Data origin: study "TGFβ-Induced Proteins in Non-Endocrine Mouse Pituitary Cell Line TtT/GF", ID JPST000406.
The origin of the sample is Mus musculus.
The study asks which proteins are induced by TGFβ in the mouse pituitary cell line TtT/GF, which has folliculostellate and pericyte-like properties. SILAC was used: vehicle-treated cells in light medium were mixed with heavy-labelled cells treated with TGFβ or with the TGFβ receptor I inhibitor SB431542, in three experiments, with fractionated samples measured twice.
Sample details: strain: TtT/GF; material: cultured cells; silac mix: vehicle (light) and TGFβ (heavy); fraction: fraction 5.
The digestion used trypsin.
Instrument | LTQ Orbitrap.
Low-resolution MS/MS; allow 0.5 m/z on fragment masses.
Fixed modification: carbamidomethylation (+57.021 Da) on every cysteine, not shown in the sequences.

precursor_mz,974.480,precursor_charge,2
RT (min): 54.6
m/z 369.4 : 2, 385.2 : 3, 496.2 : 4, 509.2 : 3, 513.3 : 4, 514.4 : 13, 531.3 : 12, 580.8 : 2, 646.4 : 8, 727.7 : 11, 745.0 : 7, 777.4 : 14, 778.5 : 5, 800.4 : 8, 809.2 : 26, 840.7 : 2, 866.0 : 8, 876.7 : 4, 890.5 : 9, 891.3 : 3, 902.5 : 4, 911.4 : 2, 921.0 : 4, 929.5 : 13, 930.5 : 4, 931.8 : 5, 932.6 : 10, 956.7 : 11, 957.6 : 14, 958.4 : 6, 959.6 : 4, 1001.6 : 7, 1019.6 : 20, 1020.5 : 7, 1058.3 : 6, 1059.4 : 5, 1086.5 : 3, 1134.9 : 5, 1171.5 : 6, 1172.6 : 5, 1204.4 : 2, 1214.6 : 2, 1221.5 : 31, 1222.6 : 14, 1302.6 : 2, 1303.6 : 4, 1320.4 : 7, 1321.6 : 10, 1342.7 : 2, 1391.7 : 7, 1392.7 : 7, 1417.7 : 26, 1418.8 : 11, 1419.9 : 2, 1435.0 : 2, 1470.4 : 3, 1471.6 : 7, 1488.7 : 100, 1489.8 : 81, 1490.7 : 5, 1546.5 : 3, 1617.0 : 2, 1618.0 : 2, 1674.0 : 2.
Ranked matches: {"SMIKPAVSDEIMDQQQK": "near certain, 99%"}
Mods: none
Chemical formula: C81H138N22O29S2
Monoisotopic mass: 1946.9441 Da
Cleavages seen: 9 of 16
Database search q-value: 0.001
Source protein: Advillin (Avil, O88398)
Location: 231-247
Peak assignments:
385.2: y3-H2O
513.3: y4-H2O
514.4: y4-NH3
531.3: y4
646.4: y5
745.0: y13++
777.4: y6
778.5: y6 isotope
809.2: y14++
890.5: y7
891.3: y7 isotope
911.4: b9-H2O
929.5: b9
930.5: b9 isotope
1001.6: y8-H2O
1019.6: y8
1020.5: y8 isotope
1171.5: b11
1172.6: b11 isotope
1221.5: y10
1222.6: y10 isotope
1303.6: y11-NH3
1391.7: y12
1392.7: y12 isotope
1417.7: b13
1418.8: b13 isotope
1471.6: y13-NH3
1488.7: y13
1489.8: y13 isotope